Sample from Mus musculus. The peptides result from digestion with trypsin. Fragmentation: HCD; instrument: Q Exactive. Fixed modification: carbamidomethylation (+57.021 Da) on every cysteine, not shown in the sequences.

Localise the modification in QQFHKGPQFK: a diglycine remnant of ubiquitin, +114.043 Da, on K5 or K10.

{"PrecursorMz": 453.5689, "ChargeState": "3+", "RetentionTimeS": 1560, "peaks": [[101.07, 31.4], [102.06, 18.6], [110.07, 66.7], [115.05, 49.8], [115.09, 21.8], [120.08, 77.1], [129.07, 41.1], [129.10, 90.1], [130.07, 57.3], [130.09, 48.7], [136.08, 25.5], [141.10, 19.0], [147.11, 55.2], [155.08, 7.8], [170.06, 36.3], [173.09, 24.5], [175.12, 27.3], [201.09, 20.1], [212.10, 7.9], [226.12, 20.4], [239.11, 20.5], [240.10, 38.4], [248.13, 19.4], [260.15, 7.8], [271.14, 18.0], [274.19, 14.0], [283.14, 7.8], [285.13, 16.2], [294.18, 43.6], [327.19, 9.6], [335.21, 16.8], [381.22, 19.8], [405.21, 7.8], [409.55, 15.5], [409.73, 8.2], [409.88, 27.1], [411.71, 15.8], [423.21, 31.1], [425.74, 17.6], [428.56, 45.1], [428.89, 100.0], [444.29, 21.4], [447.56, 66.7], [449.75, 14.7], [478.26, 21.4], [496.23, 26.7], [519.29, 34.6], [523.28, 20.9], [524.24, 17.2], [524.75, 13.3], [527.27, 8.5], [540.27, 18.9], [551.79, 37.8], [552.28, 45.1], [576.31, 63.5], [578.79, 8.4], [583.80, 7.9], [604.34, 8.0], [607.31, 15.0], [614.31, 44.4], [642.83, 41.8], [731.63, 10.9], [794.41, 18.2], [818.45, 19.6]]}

K5 accounts for y1 at 147.11, y2 at 294.18 and y5 at 576.31, which K10 cannot do. Result: site K5, QQFHK[GG]GPQFK.

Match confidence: high, 99%
Identified fragments:
101.07  a1
110.07  H immonium
120.08  F immonium
129.10  y1-H2O
130.09  y1-NH3
147.11  y1
239.11  b2-H2O
240.10  b2-NH3
260.15  y4^2
283.14  internal GPQ
294.18  y2
405.21  y3-NH3
409.73  y6^2
411.71  b6-H2O^2
447.56  precursor-H2O^3
478.26  y7^2
519.29  y4
524.75  b8-NH3^2
527.27  internal FHK[GG]
551.79  y8^2
576.31  y5
607.31  y9-NH3^2
818.45  y6